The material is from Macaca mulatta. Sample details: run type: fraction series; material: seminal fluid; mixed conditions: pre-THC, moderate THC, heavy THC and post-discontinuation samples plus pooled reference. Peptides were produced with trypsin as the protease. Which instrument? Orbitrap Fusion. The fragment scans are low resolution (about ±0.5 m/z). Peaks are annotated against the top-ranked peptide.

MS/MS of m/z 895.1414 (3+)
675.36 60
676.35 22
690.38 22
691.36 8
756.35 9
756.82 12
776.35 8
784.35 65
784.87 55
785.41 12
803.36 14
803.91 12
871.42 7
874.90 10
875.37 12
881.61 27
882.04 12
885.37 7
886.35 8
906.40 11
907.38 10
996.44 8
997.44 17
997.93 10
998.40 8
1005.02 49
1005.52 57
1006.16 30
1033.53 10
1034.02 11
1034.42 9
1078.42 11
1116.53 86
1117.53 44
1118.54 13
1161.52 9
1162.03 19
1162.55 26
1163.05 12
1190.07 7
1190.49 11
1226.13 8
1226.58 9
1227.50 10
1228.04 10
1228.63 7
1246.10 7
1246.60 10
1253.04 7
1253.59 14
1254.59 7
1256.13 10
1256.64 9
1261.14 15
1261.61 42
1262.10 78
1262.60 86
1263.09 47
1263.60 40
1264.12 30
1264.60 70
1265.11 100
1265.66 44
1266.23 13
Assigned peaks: b4 at 675.36 | b4 iso1 at 676.35 | y6 at 690.38 | y6 iso1 at 691.36 | b9^2 at 784.35 | y12^2 at 803.36 | y8 at 906.40 | b13^2 at 997.44 | y15^2 at 1005.52 | b7 at 1078.42 | y10 at 1116.53 | y10 iso1 at 1117.53 | y18^2 at 1161.52 | b18-H2O^2 at 1246.10
Candidates, best first:
* (tmtpro)-GPTDC(cam)GWGK(tmtpro)PISESLESVR (90%)
Mods: a TMTpro tag on the N-terminus, carbamidomethylation on C5 and a TMTpro tag on K9; Calculated mass: 2682.3932 Da; Precursor error: +3.4 ppm; Matched intensity: 28%; Cleavages seen: 6 of 18; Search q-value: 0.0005; Observed mass: 2682.402 Da; Order taken from the database: P2-D4, C5-W7, G8-K9, P10-I11, S12-E13, S14-R19